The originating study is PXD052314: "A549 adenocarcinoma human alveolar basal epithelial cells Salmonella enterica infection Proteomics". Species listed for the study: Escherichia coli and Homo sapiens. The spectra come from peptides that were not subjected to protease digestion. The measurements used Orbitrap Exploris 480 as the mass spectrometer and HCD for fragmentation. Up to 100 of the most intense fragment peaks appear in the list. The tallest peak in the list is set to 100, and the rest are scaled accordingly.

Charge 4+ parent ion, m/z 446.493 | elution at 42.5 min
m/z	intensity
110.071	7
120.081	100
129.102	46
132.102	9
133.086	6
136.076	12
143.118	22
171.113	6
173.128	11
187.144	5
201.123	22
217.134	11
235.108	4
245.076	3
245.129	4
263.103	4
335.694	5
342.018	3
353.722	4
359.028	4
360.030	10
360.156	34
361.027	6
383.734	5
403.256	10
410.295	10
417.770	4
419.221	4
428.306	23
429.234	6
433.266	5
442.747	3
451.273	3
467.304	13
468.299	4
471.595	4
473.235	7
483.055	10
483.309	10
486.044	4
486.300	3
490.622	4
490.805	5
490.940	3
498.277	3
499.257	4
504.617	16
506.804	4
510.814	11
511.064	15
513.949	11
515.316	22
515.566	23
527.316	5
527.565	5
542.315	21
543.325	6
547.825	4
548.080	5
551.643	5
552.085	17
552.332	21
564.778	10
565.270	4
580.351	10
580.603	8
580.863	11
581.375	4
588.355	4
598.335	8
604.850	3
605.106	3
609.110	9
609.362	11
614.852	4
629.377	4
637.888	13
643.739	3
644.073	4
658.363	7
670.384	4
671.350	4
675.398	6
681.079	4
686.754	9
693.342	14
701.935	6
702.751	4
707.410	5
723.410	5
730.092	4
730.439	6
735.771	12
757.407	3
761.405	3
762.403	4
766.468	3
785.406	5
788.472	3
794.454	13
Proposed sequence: GLVKGSIDEVDKRVHM [probable, 90%]
Modifications: none | Monoisotopic mass: 1781.9458 Da | Species: Homo sapiens | Residues the ladder does not order: G1-L2, G5-I7, D8-E9, K12-M16
Interpreted peaks: y5 at 670.38, y5^2 at 335.69, y6 at 785.41, y7^2 at 442.75, y9^2 at 564.78, y12^2 at 693.34, y13^2 at 757.41, b2 at 171.11, a2 at 143.12, Imm-H at 110.07